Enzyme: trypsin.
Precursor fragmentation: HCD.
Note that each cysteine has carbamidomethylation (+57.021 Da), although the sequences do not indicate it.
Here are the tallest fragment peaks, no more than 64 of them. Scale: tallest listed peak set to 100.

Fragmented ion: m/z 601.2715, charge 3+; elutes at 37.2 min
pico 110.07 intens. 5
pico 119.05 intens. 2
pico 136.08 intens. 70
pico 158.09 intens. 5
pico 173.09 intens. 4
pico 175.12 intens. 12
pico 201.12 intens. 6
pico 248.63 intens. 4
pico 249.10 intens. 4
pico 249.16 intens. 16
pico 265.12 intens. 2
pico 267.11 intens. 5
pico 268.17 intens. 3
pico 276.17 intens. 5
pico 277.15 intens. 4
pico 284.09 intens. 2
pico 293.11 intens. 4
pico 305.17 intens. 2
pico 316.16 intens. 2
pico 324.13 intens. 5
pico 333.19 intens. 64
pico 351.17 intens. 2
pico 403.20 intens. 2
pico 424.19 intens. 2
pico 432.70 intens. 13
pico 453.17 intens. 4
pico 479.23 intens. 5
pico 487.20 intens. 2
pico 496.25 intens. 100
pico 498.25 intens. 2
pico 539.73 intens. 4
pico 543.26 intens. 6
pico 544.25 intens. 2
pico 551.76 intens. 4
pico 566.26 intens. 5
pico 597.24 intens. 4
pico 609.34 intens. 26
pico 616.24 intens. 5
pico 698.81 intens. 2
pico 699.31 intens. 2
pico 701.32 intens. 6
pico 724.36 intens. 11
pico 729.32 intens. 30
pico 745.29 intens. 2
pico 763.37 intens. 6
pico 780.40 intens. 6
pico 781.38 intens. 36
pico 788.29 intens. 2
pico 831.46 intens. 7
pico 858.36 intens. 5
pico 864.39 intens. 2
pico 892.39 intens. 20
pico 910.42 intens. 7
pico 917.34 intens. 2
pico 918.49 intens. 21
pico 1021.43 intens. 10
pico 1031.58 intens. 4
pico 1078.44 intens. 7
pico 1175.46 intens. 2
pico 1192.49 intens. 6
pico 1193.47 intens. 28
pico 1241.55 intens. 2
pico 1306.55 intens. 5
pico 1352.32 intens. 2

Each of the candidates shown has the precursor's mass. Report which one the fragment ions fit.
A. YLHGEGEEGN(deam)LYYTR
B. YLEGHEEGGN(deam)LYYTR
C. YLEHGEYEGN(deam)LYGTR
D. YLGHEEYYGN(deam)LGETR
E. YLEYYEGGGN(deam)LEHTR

C, peptide YLEHGEYEGN(deam)LYGTR. The b and y ion matches total 3 for A, 6 for B, 21 for C, 7 for D and 4 for E.

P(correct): 0.99
Annotation: y4 496.25, immonium Y 136.08, y3 333.19, y7 781.38, b6 729.32, b10 1193.47, y5 609.34, b7 892.39, a2 249.16, y1 175.12, y6 724.36, b8 1021.43, b9 1078.44, y8 910.42, a6 701.32, b4 543.26, y7-H2O 763.37, immonium H 110.07, y2 276.17, internal EHG 324.13, y4-NH3 479.23, y1-NH3 158.09, b11 1306.55, internal EH 267.11, b2 277.15, internal EH-H2O 249.10, internal EHGE 453.17, y4 2+ 248.63, b9 2+ 539.73, b10 2+ 597.24, internal EY 293.11, y12 2+ isotope 699.31, y3-NH3 316.16, a7 864.39, b10-H2O 1175.46, y12 2+ 698.81, y5 2+ 305.17, y11-H2O 1241.55, internal EY-CO 265.12, internal HGEY 487.20